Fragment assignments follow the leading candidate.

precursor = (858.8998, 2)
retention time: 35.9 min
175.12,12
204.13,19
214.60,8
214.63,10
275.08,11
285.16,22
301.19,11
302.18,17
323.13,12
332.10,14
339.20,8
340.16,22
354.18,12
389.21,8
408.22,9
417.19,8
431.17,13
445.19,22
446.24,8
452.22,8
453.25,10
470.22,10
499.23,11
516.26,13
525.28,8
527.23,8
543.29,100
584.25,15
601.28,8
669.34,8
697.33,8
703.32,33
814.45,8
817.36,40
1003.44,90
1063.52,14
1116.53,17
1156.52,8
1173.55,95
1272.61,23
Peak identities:
- y2, 204.13
- y4, 389.21
- y6, 543.29
- y7, 703.32
- y8, 817.36
- y9, 1003.44
- y10, 1116.53
- y11, 1173.55
- y12, 1272.61
- b3, 285.16
- b4, 445.19
- b6, 601.28
- b5-NH3, 527.23
- b6-NH3, 584.25
- b7-NH3, 697.33
- a4, 417.19
- internal NC(+57.02), 275.08
- internal GNC(+57.02), 332.10
- internal PGGQ, 340.16
- internal GNC(+57.02)V, 431.17
ID: IGNC(+57.02)VGIWNC(+57.02)PGGQGK, firm, 99%
Modified residues: carbamidomethylation on C4 and carbamidomethylation on C10 | Formula: C72H113N23O22S2 | Monoisotopic mass: 1715.7872 Da | Intensity explained: 74% | Neutral mass: 1715.785 Da | Stretches of unproven order: I1-N3, P11-G12, G13-Q14, G15-K16

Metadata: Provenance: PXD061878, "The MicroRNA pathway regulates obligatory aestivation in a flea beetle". The origin of the sample is Psylliodes chrysocephalus. Sample conditions: material: whole body, adult females (pool of 4). Enzymatic digestion was performed using trypsin. These are HCD spectra acquired on Q Exactive.